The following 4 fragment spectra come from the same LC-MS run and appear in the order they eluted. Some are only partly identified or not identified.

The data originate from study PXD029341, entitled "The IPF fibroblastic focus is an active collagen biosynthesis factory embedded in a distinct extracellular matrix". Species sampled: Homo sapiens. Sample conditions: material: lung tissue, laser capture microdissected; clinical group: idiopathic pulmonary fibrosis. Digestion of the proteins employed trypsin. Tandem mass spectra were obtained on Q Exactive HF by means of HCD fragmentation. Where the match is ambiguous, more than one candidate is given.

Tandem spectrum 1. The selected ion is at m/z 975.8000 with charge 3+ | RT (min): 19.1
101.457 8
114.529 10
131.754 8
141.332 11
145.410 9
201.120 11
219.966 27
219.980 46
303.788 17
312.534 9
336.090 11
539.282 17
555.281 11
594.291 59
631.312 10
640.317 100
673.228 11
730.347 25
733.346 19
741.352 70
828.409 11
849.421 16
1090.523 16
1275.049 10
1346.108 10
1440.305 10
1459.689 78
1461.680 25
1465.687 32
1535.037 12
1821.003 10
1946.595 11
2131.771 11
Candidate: no peptide assigned
Observed mass: 2924.378 Da

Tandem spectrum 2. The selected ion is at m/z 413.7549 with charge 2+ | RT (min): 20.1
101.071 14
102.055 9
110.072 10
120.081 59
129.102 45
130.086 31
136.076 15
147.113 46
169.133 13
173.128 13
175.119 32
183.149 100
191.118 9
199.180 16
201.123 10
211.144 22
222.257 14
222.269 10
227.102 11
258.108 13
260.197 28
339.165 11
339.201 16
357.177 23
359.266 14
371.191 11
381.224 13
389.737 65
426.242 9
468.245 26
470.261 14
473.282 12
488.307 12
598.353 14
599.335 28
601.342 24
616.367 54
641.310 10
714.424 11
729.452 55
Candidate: PIQEVLK (90%)
Molecular formula: C38H67N9O11 | Cleavages seen: 6 of 6 | Observed mass: 825.495 Da
Peak labels:
* 101.071 = immonium Q
* 102.055 = immonium E
* 129.102 = y1-H2O
* 130.086 = y1-NH3
* 147.113 = y1
* 183.149 = a2
* 211.144 = b2
* 258.108 = int(QE)
* 260.197 = y2
* 339.165 = int(QEV-H2O)
* 339.201 = b3
* 357.177 = int(QEV)
* 359.266 = y3
* 371.191 = int(IQE)
* 468.245 = b4
* 470.261 = int(IQEV)
* 488.307 = y4
* 598.353 = y5-H2O
* 599.335 = y5-NH3
* 616.367 = y5
* 729.452 = y6

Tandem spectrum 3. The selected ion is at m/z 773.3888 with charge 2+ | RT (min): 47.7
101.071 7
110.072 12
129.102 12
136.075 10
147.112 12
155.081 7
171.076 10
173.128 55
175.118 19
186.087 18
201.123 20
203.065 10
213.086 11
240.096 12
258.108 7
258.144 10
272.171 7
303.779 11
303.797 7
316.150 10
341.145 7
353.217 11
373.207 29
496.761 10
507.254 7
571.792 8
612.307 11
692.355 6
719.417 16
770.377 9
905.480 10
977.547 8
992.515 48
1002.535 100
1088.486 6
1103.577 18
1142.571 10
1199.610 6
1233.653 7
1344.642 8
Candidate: GQEQTPGEGFIQVR (90%)
Molecular formula: C66H104N20O23 | Cleavages seen: 6 of 13 | Observed mass: 1544.763 Da
Peak labels:
* 101.071 = immonium Q
* 175.118 = y1
* 186.087 = b2
* 341.145 = int(PGEG)
* 719.417 = y6
* 905.480 = y8
* 1002.535 = y9
* 1103.577 = y10

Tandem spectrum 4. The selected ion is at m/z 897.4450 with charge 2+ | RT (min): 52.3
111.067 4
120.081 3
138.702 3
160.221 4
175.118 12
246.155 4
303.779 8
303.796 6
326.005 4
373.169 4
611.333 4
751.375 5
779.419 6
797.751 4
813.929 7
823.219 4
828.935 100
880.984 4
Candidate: no confident match
Observed mass: 1792.875 Da